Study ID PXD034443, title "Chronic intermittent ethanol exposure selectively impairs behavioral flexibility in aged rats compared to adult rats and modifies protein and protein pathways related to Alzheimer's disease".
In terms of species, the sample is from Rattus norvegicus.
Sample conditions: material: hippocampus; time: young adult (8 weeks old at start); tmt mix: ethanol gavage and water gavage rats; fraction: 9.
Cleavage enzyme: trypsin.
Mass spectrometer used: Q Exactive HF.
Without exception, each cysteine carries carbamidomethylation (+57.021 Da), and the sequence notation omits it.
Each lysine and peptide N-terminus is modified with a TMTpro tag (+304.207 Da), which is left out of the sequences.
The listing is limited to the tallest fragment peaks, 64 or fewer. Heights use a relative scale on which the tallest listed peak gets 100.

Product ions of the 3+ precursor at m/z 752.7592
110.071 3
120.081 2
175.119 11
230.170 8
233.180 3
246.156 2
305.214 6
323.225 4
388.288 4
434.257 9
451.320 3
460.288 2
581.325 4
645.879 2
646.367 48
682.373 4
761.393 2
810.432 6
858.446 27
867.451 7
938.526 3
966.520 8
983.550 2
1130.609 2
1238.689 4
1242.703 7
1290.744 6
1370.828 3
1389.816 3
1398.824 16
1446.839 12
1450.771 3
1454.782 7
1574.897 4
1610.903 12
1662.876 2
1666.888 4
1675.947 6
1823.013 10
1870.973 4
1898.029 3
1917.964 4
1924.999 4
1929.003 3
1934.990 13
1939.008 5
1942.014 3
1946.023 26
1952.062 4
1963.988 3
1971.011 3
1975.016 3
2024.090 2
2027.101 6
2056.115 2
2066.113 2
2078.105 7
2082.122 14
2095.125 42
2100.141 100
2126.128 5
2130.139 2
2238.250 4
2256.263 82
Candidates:
* EFTQGVKPDWTIAR (confidence 99%)
Elemental formula: C91[13C]14H164N22[15N]4O28
Precursor error: -0.1 ppm
Share of listed intensity explained: 49%
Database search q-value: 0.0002
Organism: Rattus norvegicus
Order not fixed by the main ion series: none
Peak annotations:
110.071 3 ?
120.081 2 F immonium
175.119 11 y1
230.170 8 ?
233.180 3 ?
246.156 2 y2
305.214 6 whole tag
323.225 4 ?
388.288 4 ?
434.257 9 b1
451.320 3 ?
460.288 2 y4
581.325 4 b2
645.879 2 y8²⁺
646.367 48 y5
682.373 4 b3
761.393 2 y6
810.432 6 b4
858.446 27 y7
867.451 7 b5
938.526 3 a6
966.520 8 b6
983.550 2 ?
1130.609 2 ?
1238.689 4 ?
1242.703 7 ?
1290.744 6 y8
1370.828 3 a7
1389.816 3 y9
1398.824 16 b7
1446.839 12 y10
1450.771 3 ?
1454.782 7 ?
1574.897 4 y11
1610.903 12 b9
1662.876 2 ?
1666.888 4 ?
1675.947 6 y12
1823.013 10 y13
1870.973 4 ?
1898.029 3 b11
1917.964 4 ?
1924.999 4 ?
1929.003 3 ?
1934.990 13 ?
1939.008 5 ?
1942.014 3 ?
1946.023 26 ?
1952.062 4 ?
1963.988 3 ?
1971.011 3 ?
1975.016 3 ?
2024.090 2 ?
2027.101 6 ?
2056.115 2 ?
2066.113 2 ?
2078.105 7 ?
2082.122 14 ?
2095.125 42 ?
2100.141 100 ?
2126.128 5 ?
2130.139 2 ?
2238.250 4 ?
2256.263 82 precursor